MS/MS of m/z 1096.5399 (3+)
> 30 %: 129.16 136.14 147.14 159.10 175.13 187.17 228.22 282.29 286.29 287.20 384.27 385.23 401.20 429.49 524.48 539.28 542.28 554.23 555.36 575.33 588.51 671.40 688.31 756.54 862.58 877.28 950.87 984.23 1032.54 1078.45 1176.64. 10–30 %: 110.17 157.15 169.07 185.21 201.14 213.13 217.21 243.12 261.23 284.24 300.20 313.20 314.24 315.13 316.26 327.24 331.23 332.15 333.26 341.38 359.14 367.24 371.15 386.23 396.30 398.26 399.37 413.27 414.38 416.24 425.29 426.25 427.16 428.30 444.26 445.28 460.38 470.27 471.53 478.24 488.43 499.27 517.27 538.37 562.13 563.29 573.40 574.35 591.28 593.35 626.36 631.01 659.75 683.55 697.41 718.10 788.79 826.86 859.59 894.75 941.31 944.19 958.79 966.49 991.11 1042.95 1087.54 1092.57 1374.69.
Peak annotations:
mz,ion
147.14,y1
470.27,y3
688.31,y5
413.27,y6^2
631.01,y10^2
1374.69,y11
894.75,y15^2
950.87,y16^2
1042.95,y18^2
1092.57,y19^2
187.17,b2
416.24,b4
517.27,b5
877.28,b9
129.16,y1-18
169.07,b2-18
159.10,a2
110.17,immonium H
Best match: DANDTGSTDVQVALLTAQINHLQGHFAEH[+57.0215]K (0.55) / DANDTGSTDVQVALLTAQINHLQGHFAE[+57.0215]HK (0.10)
Positional isomers that this scan does not fully resolve.

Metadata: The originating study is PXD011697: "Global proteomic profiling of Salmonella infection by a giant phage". Sample organism: Salmonella phage SPN3US. The sample: material: cells; medium: M9CA medium with glucose. Cleavage enzyme: trypsin. Data were collected on Orbitrap Fusion Lumos. Fragment masses are of low resolution, good to about 0.5 m/z.